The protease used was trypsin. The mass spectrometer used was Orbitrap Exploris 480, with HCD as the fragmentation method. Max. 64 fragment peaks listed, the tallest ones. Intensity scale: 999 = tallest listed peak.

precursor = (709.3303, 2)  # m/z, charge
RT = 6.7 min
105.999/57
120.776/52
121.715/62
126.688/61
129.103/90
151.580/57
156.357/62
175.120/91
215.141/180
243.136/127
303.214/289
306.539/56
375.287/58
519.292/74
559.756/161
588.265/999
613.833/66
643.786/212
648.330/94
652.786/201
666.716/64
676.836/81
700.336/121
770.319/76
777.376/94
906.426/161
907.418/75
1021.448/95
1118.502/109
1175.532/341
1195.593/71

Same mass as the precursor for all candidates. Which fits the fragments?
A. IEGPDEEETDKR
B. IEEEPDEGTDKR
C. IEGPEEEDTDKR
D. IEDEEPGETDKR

(A)

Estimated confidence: high
Annotation: 175.120 [y1], 215.141 [a2], 243.136 [b2], 303.214 [y2], 519.292 [y4], 559.756 [y9++], 588.265 [y10++], 643.786 [y11-H2O++], 648.330 [y5], 652.786 [y11++], 770.319 [b7], 777.376 [y6], 906.426 [y7], 1021.448 [y8], 1118.502 [y9], 1175.532 [y10]